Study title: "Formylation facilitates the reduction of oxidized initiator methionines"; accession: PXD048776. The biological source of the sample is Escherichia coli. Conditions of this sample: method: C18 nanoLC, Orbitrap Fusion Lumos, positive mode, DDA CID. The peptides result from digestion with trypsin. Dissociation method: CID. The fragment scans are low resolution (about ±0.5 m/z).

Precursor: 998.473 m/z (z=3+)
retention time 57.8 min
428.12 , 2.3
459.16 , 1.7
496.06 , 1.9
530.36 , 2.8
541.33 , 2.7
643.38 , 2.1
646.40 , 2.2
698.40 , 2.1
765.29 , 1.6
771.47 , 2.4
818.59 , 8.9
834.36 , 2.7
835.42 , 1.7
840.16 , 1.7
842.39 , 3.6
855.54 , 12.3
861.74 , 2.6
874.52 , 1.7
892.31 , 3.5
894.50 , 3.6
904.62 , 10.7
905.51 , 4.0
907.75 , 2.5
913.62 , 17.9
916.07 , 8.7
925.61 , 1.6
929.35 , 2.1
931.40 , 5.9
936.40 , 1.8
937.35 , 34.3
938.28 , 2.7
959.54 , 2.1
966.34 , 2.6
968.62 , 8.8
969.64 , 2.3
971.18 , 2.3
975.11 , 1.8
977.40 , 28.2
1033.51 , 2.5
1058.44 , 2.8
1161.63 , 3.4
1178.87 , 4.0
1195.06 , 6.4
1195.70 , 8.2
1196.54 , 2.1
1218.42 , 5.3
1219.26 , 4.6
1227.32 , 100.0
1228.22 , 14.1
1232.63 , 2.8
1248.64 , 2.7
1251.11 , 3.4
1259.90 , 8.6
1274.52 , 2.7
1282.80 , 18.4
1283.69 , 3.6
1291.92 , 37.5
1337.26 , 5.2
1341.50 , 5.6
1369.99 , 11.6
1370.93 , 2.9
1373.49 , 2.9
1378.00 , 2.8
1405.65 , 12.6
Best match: AIAGVEPYQEKPGEEYM[+15.9949]NEAQLAHFR [0.99]
Modifications: oxidation on M17
Matched intensity: 60%
Backbone bonds with an ion: 12 of 25
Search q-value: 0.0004
Organism: Escherichia coli
Specificity: one end was not made by the enzyme
Fragment assignments: {"y4": 530.36, "b6": 541.33, "y5": 643.38, "y11++": 698.40, "y6": 771.47, "y20+++ or y13-H2O++": 818.59, "y7": 842.39, "y21-H2O+++ or y14++": 855.54, "y15++": 904.62, "y23+++": 913.62, "b9": 929.35, "y24+++": 937.35, "y16++": 968.62, "b10": 1058.44, "y20++": 1227.32, "b23-NH3++": 1259.90, "y21-H2O++": 1282.80, "y21++": 1291.92, "y23++": 1369.99}